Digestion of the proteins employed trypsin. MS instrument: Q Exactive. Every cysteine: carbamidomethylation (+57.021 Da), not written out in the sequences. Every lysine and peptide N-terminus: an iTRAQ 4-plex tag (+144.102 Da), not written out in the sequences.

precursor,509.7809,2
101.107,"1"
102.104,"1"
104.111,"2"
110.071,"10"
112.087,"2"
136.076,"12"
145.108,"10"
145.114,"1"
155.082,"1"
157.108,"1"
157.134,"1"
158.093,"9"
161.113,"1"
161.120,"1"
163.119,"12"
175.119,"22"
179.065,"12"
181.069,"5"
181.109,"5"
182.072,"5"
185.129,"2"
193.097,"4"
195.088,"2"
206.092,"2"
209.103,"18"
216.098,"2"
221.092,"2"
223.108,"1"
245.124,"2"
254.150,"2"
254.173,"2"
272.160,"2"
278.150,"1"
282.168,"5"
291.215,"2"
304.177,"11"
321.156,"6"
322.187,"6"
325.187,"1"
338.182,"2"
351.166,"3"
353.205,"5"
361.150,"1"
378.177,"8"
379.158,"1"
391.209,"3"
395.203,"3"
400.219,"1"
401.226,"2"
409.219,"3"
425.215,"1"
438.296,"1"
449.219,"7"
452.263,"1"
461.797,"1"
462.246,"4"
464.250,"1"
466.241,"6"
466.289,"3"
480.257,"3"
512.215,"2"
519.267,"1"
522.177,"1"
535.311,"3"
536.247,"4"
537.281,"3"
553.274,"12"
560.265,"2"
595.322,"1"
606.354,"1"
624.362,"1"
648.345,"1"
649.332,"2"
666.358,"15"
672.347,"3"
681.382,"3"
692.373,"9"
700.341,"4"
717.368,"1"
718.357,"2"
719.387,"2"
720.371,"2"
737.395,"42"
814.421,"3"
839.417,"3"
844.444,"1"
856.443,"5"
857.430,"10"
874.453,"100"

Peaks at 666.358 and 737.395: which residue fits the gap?
With a residue mass of 71.037, alanine (A) matches the gap of 71.037.

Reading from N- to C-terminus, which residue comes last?
R, arginine.

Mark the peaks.
y(1)	175.119
y(2)	338.182
y(3)	395.203
y(4)	466.241
y(5)	553.274
y(6)	666.358
y(7)	737.395
b(1)	282.168
b(2)	353.205
b(3)	466.289
b(5)	624.362
b(6)	681.382
b(7)	844.444
y(1)-H2O	157.108
y(1)-NH3	158.093
y(2)-NH3	321.156
y(3)-NH3	378.177
y(4)-NH3	449.219
y(5)-NH3	536.247
y(6)-H2O	648.345
y(6)-NH3	649.332
y(7)-H2O	719.387
y(7)-NH3	720.371
b(4)-H2O	535.311
b(5)-H2O	606.354
a(1)	254.173
a(3)	438.296
int. SAG	216.098
int. ALS-H2O	254.150
int. ALS	272.160
imm(H)	110.071
imm(R-NH3)	112.087
imm(Y)	136.076
tag ion	145.108

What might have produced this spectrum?
HALSAGYR
Probability: 99%
Alternative assignments: none in contention

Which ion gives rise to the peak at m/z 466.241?
m/z 466.241 = y(4); the last 4 residues (AGYR), charge 1+.

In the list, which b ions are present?
b1, b2, b3, b5, b6 and b7.

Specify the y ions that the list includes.
y1, y2, y3, y4, y5, y6 and y7.

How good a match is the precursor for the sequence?
The calculated m/z equals 509.7812; accordingly, the error equals -0.5 ppm.